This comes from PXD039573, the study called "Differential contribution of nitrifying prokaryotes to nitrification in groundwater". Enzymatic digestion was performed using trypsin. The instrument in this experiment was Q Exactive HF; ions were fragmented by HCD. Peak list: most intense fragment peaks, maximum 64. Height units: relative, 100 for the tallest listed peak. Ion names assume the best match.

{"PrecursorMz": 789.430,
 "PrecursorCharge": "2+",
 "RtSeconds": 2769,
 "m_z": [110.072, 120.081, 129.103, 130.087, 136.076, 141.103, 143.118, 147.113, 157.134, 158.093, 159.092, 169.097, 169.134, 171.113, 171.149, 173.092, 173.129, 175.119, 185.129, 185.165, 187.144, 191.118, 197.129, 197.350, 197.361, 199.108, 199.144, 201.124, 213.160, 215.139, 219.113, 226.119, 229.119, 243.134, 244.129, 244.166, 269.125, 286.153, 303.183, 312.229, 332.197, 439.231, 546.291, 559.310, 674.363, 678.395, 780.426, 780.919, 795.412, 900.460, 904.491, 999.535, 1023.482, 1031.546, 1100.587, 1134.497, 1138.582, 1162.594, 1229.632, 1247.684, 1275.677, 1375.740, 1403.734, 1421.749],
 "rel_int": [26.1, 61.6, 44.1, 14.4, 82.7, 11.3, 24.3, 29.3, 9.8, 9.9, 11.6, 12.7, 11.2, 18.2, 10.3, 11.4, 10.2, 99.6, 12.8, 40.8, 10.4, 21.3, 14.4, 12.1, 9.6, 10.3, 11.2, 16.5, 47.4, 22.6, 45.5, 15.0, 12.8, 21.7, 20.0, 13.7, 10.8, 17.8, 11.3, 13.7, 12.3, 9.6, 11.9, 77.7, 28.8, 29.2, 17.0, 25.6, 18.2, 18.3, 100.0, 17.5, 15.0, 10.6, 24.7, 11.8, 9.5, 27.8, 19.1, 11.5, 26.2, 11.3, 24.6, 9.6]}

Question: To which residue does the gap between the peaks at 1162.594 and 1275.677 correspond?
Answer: That is a gap of 113.083, so it matches leucine or isoleucine (L/I) (residue mass 113.084).

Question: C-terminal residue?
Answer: R = arginine.

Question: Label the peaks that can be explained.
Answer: 904.491 is y7; 175.119 is y1; 136.076 is imm(Y); 559.310 is y9^2+; 120.081 is imm(F); 219.113 is b2; 678.395 is y5; 674.363 is b6; 1162.594 is b10; 1275.677 is b11; 780.919 is parent-NH3^2+; 1100.587 is y9-NH3; 1403.734 is b12; 215.139 is internal-LE-CO; 243.134 is internal-LE; 191.118 is a2; 1229.632 is y10-NH3; 900.460 is b8; 286.153 is y2-NH3; 999.535 is b9; 780.426 is parent-H2O^2+; 201.124 is internal-EV-CO; 185.129 is internal-AL; 229.119 is internal-EV; 332.197 is b3; 1247.684 is a11; 1375.740 is a12; 158.093 is y1-NH3; 157.134 is internal-AL-CO

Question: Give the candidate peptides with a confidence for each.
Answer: FALEGRPEVYIQR
Match confidence: 99%